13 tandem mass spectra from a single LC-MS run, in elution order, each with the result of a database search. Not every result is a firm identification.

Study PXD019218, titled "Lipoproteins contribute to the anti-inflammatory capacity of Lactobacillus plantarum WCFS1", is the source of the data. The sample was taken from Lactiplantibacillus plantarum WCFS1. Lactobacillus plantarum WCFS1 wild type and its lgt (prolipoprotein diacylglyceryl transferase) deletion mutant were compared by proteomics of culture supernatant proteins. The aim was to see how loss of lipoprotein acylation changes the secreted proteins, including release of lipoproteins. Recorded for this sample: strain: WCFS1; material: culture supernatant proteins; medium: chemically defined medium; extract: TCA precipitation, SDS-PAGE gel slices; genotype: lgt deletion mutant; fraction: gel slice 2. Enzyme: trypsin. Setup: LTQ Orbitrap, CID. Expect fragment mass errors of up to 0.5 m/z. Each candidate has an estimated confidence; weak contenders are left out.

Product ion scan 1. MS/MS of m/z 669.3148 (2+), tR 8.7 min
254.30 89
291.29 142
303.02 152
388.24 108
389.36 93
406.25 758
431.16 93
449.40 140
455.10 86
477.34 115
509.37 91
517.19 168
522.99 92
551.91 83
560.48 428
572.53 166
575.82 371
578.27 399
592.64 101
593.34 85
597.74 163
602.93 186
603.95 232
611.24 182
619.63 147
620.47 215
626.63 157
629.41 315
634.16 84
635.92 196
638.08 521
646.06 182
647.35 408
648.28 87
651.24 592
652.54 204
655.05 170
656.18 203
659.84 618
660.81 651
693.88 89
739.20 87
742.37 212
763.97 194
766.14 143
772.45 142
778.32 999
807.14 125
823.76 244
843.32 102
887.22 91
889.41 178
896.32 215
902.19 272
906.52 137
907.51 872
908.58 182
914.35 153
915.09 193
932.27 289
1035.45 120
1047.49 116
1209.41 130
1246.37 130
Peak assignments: y3 +GSK 291.29, y4 +N(+0.98) 406.25, y5 +A 477.34, y6 +T 578.27, y8 +IS 778.32, y9 +E 907.51, y10 +Q 1035.45, b3 +TSN 303.02, b4 +Q 431.16, b5 +E 560.48, b9 932.27, b10 +N(+0.98) 1047.49, y4-H2O 388.24, y9-H2O 889.41, b7-H2O 742.37, b8-H2O 843.32, b9-H2O 914.35, parent-H2O^2 659.84, y9+i 908.58
Best hit: TSNQEISTAN(+0.98)GSK (confidence 99%)
Modified residues: deamidation on N10
Protein's organism: Lactiplantibacillus plantarum

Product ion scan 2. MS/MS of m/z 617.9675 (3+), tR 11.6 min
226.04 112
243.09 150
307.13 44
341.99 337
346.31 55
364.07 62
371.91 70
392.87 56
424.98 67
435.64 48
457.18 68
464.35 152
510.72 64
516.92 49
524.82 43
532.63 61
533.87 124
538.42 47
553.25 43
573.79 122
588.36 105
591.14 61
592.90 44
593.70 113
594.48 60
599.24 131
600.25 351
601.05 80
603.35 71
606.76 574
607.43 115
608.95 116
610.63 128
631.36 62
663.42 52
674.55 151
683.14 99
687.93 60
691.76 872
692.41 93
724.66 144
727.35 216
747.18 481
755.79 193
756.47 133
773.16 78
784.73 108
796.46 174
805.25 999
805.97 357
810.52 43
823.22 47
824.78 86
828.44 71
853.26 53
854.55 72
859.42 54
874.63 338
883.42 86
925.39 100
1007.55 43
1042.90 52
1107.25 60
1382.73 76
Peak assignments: y7 727.35, y8 +T 828.44, y9^2 +V 464.35, y13 1382.73, y13^2 691.76, y14^2 +Q 755.79, y15^2 +V 805.25, b2 +NQ 243.09, b3 +V 341.99, b8 925.39, b15^2 784.73, b16^2 +H 853.26, y15-H2O^2 796.46, b2-NH3 226.04
Best hit: NQVQPDQDVTPTSGTHK (confidence 99%)
Modified residues: none
Protein's organism: Lactiplantibacillus plantarum
Specificity: one end was not made by the enzyme

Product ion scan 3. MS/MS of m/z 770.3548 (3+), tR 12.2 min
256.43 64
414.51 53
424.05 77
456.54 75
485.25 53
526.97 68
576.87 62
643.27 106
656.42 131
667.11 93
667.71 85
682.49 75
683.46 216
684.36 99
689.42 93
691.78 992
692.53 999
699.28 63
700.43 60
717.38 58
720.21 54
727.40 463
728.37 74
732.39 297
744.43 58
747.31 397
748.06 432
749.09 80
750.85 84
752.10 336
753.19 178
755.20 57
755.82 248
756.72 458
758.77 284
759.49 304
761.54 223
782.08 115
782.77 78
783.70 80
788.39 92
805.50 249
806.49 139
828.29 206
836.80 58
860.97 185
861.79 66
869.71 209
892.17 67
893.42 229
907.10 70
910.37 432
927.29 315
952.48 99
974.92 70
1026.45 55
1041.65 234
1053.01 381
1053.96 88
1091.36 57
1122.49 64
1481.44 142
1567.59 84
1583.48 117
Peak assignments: y7 727.40, y8 +T 828.29, y8^2 414.51, y12^2 643.27, y14^2 +QP 755.82, y15^2 +V 805.50, y16^2 +Q 869.71, b14 1481.44, y4-H2O 424.05, y11-H2O^2 576.87, b8-NH3 782.08, b15-H2O^2 782.77, y13^2 or b13^2 691.78, b14-H2O^2 or y20^3 732.39, y9-NH3 or b9-NH3 910.37, y9 or b9 927.29, y7+i 728.37
Best hit: GGNDNNQVQPDQDVTPTSGTHK (confidence 90%)
Modified residues: none
Protein's organism: Lactiplantibacillus plantarum
Specificity: one end was not made by the enzyme

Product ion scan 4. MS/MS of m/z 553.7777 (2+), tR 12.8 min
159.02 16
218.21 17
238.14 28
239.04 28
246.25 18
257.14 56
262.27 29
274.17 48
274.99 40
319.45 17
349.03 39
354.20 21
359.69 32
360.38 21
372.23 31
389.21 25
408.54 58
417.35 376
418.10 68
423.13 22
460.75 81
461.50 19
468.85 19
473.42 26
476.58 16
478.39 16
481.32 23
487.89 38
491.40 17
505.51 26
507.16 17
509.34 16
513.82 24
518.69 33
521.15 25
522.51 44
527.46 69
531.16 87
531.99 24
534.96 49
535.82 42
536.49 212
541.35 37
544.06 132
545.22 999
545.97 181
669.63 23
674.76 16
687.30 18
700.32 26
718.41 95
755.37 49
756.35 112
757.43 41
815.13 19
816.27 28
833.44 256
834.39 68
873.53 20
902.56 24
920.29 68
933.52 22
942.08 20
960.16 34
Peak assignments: y7 718.41, y7^2 359.69, y8 +N(+0.98) 833.44, y8^2 417.35, y9 +S 920.29, y9^2 460.75, b2 +WS 274.17, b3 +N(+0.98) 389.21, y7-H2O 700.32, y8-NH3 816.27, b3-NH3 372.23, b5-NH3 544.06, y8+i 834.39
Best hit: WSN(+0.98)GDKVTAK (confidence 99%)
Modified residues: deamidation on N3
Protein's organism: Lactiplantibacillus plantarum

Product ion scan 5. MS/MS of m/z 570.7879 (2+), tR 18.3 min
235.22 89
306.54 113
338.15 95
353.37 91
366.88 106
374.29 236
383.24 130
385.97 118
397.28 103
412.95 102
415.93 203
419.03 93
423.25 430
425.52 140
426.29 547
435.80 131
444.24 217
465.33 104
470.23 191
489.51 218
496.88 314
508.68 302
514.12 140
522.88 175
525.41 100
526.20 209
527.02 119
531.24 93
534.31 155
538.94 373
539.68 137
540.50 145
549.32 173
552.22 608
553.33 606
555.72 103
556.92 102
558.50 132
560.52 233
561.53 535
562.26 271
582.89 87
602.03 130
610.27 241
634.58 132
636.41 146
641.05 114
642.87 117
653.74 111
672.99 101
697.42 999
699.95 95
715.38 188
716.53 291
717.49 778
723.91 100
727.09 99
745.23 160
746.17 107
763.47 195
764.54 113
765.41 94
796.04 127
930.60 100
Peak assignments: y4 426.29, y6 +AI 610.27, y7 +S 697.42, b5 444.24, b6 +S 531.24, b8 +AI 715.38, y3-NH3 338.15, parent-H2O^2 561.53
Best hit: AGDTVSAIAQAH (confidence 55%)

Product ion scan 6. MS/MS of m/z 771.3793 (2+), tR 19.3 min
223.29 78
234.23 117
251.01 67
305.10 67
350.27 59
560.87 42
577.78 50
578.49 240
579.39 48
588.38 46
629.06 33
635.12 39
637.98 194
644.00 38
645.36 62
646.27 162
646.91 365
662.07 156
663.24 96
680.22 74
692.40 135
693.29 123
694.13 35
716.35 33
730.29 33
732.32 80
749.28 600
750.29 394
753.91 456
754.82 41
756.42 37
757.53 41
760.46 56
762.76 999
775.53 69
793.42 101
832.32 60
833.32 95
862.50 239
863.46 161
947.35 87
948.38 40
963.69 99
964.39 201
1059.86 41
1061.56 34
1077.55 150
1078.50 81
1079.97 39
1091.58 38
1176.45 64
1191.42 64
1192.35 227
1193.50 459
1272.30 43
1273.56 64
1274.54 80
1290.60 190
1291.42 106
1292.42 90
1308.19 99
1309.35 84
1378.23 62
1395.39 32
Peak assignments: y2 +SK 234.23, y6 578.49, y7 +N 692.40, y8 +G 749.28, y9 +L 862.50, y10 +T 963.69, y11 +N 1077.55, y13^2 +VN(+0.98) 646.27, b2 +SY 251.01, b3 +V 350.27, b6 +N(+0.98)NT 680.22, b7 +L 793.42, b9 +GN 964.39, y8-NH3 732.32, y13-H2O 1273.56, y13-NH3 1274.54, b7-H2O 775.53, b8-H2O 832.32, b8-NH3 833.32, b9-NH3 947.35, b11-NH3 1091.58, b12-H2O 1191.42, b13-H2O 1290.60, a2 223.29, y12 or b12-NH3 1192.35, parent-H2O^2 762.76, y9+i 863.46, b9-NH3+i 948.38, y11+i 1078.50, b13-H2O+i 1291.42
Best hit: SYVN(+0.98)NTLGNGSTVSK (confidence 60%); or SYVNN(+0.98)TLGNGSTVSK (confidence 35%)
Protein's organism: Lactiplantibacillus plantarum

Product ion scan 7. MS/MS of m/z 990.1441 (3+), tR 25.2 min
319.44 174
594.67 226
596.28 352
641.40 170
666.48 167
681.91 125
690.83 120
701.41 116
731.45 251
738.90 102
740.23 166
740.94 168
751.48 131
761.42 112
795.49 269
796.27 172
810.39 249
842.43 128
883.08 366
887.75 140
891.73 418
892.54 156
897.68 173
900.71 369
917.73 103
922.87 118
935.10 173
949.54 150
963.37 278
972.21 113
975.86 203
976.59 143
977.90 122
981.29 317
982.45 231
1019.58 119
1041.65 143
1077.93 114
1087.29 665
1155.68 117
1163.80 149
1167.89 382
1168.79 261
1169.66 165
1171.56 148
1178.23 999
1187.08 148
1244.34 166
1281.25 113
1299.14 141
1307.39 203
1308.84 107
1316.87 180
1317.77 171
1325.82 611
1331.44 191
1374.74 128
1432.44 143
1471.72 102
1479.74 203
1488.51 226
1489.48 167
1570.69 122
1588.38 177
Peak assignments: y5 596.28, y12 1331.44, y12^2 666.48, y13 +T 1432.44, b13^2 641.40, b14^2 +V 690.83, b15 +V 1479.74, b15^2 740.23, b18^2 +GTY 900.71, b22^2 1087.29, b24^2 +TV 1187.08, b25^2 +N 1244.34, b26^2 +Y 1325.82, b14-H2O^2 681.91, b15-H2O^2 731.45, b17-H2O^2 810.39, b19-H2O^2 949.54, b24-H2O^2 1178.23
Best hit: TTTIHNAPDATSAVVGTYN(+0.98)AGETVNYN(+0.98)GK (confidence 65%); or TTTIHNAPDATSAVVGTYN(+0.98)AGETVNYNGK as its M+1 isotope (confidence 10%); or TTTIHNAPDATSAVVGTYNAGETVNYN(+0.98)GK as its M+1 isotope (confidence 5%); or TTTIHNAPDATSAVVGTYN(+0.98)AGETVN(+0.98)YNGK (confidence 5%)
Protein's organism: Lactiplantibacillus plantarum

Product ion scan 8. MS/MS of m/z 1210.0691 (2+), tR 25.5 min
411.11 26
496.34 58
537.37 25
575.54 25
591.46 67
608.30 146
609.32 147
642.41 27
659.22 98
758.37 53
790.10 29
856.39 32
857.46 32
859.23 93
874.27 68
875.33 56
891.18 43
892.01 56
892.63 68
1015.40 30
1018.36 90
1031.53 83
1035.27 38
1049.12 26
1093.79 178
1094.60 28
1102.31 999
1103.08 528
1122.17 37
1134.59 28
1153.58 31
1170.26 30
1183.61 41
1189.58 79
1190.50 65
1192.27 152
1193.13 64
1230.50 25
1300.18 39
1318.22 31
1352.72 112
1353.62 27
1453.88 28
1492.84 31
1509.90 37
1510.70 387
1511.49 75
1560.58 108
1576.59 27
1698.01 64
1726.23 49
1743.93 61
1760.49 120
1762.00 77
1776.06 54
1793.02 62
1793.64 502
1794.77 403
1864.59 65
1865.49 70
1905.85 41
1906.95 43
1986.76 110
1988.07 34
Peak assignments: y4 496.34, y5 +Y 659.22, y6 +V 758.37, y7 +T 859.23, y9 +GD 1031.53, y10 +A 1102.31, y11 +S 1189.58, y12 +Y 1352.72, y14 +GT 1510.70, y17 +PSV 1793.64, y18 +A 1864.59, y20^2 +GN 1018.36, b13 1230.50, b17 1560.58, b19 +TV 1760.49, b7-H2O 608.30, b7-NH3 609.32, b10-H2O 891.18, b20-H2O 1905.85, y22-H2O^2 or y22-NH3^2 1093.79, y11+i 1190.50, y12+i 1353.62, y17+i 1794.77, y18+i 1865.49, b20-H2O+i 1906.95
Best hit: NTPAGNAPSVGTYSAGDTVYYN(+0.98)AK (confidence 95%)
Modified residues: deamidation on N22
Protein's organism: Lactiplantibacillus plantarum

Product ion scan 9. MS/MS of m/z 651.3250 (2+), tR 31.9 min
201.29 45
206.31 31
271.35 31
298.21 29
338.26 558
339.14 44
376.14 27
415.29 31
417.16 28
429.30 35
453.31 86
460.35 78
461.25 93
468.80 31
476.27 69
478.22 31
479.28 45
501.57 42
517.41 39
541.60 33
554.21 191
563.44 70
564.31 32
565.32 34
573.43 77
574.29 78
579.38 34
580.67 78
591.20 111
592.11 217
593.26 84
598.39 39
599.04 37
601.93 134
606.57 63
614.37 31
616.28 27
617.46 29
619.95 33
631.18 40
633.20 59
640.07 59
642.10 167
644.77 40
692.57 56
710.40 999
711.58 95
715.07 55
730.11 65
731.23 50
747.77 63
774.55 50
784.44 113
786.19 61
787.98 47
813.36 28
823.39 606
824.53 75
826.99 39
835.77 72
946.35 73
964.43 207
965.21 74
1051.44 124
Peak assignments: y2 +YR 338.26, y3 +D 453.31, y4 +T 554.21, y6 +GV 710.40, y7 +I 823.39, y9 +N(+0.98)L 1051.44, b4 479.28, b5 +I 592.11, b9 964.43, b4-H2O 461.25, b5-H2O 574.29, b6-H2O 631.18, b9-H2O 946.35, parent-H2O^2 642.10, b5+i 593.26, y6+i 711.58, y7+i 824.53
Best hit: YSN(+0.98)LIGVTDYR (confidence 98%)
Modified residues: deamidation on N3
Protein's organism: Lactiplantibacillus plantarum

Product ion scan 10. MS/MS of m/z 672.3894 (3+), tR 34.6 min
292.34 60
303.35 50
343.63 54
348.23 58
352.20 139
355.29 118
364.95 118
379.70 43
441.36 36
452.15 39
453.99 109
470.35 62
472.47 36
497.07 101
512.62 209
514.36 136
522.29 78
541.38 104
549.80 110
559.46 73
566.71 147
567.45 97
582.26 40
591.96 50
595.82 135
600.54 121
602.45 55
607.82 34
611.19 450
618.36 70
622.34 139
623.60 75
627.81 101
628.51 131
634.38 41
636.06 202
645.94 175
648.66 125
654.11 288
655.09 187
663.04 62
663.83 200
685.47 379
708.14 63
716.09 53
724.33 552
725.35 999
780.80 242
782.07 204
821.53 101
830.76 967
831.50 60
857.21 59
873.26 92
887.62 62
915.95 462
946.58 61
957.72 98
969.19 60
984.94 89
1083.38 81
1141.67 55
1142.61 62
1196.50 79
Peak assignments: y2 +QR 303.35, y13^2 725.35, y15^2 +VI 830.76, y16^2 +L 887.62, y17^2 +G 915.95, y17^3 611.19, b4 355.29, b6 +VI 567.45, b9^2 +PEL 453.99, b14^2 724.33, b16^2 +GH 821.53, b17^2 +A 857.21
Best hit: ALGLVIPELN(+0.98)GKLQGHAQR (confidence 45%); or ALGLVIPELNGKLQGHAQR as its M+1 isotope (confidence 10%)

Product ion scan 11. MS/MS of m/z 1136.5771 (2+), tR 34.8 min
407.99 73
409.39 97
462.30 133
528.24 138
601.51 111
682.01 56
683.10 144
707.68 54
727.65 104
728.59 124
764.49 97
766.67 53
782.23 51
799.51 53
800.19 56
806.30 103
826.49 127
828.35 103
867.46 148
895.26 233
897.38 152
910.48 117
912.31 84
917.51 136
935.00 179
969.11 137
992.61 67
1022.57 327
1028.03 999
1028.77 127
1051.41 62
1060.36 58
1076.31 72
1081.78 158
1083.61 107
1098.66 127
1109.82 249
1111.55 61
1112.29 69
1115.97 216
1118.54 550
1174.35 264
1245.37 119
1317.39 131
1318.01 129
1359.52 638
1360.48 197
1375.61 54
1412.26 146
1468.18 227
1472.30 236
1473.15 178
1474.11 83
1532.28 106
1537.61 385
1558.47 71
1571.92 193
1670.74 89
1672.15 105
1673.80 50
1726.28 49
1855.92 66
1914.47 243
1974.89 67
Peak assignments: y5 528.24, y8 +VQA 826.49, y9 +A 897.38, y10 +Y 1060.36, y11 +N 1174.35, y12 +A 1245.37, y20^2 1022.57, b9 912.31, b13 1375.61, b16 +AVQ 1673.80, b7-H2O 682.01, b7-NH3 683.10, b8-NH3 782.23, b9-NH3 895.26
Best hit: NNEGDAVVIN(+0.98)ANYAVQAGLNPK (confidence 45%); or N(+0.98)NEGDAVVINANYAVQAGLNPK (confidence 20%); or NNEGDAVVINANYAVQAGLNPK as its M+1 isotope (confidence 20%); or NN(+0.98)EGDAVVINANYAVQAGLNPK (confidence 10%)
Protein's organism: Lactiplantibacillus plantarum

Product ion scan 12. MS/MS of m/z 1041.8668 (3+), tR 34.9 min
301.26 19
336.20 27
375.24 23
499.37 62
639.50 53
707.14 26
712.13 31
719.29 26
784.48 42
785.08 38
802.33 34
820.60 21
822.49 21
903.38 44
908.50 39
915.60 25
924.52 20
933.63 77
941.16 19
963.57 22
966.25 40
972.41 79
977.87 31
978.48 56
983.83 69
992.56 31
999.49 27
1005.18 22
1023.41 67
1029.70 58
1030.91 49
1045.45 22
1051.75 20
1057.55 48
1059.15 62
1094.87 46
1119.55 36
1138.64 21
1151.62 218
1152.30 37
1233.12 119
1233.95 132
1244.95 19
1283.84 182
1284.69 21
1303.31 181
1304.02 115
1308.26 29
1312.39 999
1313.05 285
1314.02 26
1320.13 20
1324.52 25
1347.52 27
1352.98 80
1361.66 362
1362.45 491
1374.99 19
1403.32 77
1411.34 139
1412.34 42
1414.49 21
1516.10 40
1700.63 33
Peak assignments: y9 992.56, y11 +KI 1233.95, y14^2 +YNG 784.48, y16^2 +VY 915.60, y17^2 +T 966.25, y19^2 +GE 1059.15, y20^2 +A 1094.87, y21^2 +N 1151.62, y22^2 +Y 1233.12, y23^2 +T 1283.84, y24^2 +G 1312.39, y25^2 +V 1361.66, y26^2 +V 1411.34, b3 +TAQ 301.26, b5 +VV 499.37, b8 +GTY 820.60, y24-H2O^2 1303.31, y24-NH3^2 1304.02, b8-H2O 802.33, b11-NH3 1045.45
Best hit: TAQVVGTYNAGETVYYNGKITTGGTTWLR as its M+2 isotope (confidence 99%)
Modified residues: none
Protein's organism: Lactiplantibacillus plantarum

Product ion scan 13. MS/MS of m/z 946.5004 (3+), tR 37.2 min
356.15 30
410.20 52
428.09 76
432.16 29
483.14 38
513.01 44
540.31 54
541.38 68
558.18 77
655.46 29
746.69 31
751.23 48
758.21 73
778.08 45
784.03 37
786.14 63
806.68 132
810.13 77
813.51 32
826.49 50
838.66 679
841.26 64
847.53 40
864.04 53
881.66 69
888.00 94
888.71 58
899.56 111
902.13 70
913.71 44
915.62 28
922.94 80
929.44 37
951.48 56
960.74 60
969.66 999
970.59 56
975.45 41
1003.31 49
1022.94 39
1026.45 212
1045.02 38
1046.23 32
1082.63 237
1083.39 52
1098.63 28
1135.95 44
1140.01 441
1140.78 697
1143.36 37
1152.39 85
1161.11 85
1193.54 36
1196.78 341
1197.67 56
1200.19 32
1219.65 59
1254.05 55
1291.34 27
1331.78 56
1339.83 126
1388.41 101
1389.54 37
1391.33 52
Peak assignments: y17^2 838.66, y18^2 +V 888.00, y19^2 +Y 969.66, y20^2 +I 1026.45, y21^2 +L 1082.63, y22^2 +D 1140.01, y23^2 +I 1196.78, y26^2 +DGN 1339.83, b6 558.18, b8 +DL 786.14, b5-NH3 428.09, b11-H2O 1143.36
Best hit: ASDGNIDLIYVGQNLQIGGSATKTATTK as its M+1 isotope (confidence 90%)
Modified residues: none
Protein's organism: Lactiplantibacillus plantarum